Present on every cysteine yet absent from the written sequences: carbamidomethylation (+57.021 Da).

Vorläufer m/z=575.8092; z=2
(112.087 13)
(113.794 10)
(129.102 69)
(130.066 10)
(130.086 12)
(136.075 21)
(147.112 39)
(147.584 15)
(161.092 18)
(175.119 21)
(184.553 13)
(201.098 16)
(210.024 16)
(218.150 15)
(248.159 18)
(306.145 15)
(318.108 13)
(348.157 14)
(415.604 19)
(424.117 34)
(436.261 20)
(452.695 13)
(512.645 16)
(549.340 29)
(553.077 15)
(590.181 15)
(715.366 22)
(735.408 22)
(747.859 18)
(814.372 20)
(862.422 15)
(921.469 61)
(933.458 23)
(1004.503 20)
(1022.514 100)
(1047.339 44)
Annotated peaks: 147.112 is y1; 218.150 is y2; 436.261 is y4; 549.340 is y5; 735.408 is y7; 921.469 is y9; 1022.514 is y10; 715.366 is b7; 862.422 is b8; 933.458 is b9; 1004.503 is b10; 129.102 is y1-H2O; 130.086 is y1-NH3
Interpretation: KTGEADIFAAK [99%]
Molecular formula: C51H83N13O17 | Monoisotopic mass: 1149.6030 Da | Error: +0.7 ppm | Intensity explained: 52% | From protein: Large ribosomal subunit protein eL6 (RpL6, Q9V9W3) | Protein positions: 197-207 | Neutral mass: 1149.604 Da | Order taken from the database: G3-E4, A5-D6

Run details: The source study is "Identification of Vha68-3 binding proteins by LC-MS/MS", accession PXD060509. Source species: Drosophila melanogaster. Sample details: strain: S2 cell line; material: cells; extract: anti-HA immunoprecipitate, in-gel digest. The enzyme used for digestion was trypsin. The mass spectrometer used for acquisition was Orbitrap Fusion Lumos. Fragments with a clear isotope pattern were recalculated as singly charged ions.